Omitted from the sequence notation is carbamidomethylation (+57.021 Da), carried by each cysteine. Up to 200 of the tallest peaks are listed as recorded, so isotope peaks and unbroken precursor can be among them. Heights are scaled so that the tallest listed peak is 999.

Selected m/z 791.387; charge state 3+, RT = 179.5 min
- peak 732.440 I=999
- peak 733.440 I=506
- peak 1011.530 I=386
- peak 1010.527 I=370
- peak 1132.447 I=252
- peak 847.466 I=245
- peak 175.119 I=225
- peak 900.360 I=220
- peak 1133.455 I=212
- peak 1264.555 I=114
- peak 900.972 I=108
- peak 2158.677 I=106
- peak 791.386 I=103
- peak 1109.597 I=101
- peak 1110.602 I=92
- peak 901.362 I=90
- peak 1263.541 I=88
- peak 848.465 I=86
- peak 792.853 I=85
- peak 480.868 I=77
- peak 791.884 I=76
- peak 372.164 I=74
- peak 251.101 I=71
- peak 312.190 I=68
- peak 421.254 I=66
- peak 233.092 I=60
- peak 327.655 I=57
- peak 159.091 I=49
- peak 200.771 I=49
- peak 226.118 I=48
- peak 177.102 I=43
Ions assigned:
y1 +R	175.119
y3 +FV	421.254
y6 +PTI	732.440
y7 +D	847.466
y8 +Y	1010.527
y9 +V	1109.597
b3 +HSF	372.164
b6++ +PQG	327.655
b8 +MD	900.360
b11 +YSI	1263.541
b10-H2O	1132.447
parent+++	791.386
int(PQ)	226.118
int(YS-H2O)	233.092
int(YS)	251.101
int(PTI)	312.190
y6 iso1	733.440
y7 iso1	848.465
b8 iso1	901.362
y8 iso1	1011.530
y9 iso1	1110.602
b10-H2O iso1	1133.455
b11 iso1	1264.555
Candidate: HSFPQGMDYSIVYDPTIFVR
Match confidence: highly likely
Calculated mass: 2371.1307 Da
Bond coverage: 9 of 19
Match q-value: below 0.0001
From protein: Efflux pump membrane transporter (mexF, Q9I0Y8)
Species: Pseudomonas aeruginosa
Neutral mass: 2371.139 Da
Order taken from the database: H1-F3, P4-G6, M7-D8, Y9-I11, P15-I17, F18-V19

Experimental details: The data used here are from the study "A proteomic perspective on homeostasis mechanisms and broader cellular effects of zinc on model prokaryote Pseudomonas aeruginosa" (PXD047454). Sampled organism(s): Pseudomonas aeruginosa PAO1. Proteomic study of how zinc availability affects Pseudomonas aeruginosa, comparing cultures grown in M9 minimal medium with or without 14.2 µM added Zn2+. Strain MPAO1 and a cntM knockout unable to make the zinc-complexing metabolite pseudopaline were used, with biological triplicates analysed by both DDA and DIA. Experimental condition: material: cells; medium: M9 minimal medium; time: 16 h (mid-log phase). Digestion was done with trypsin. Measured on Q Exactive.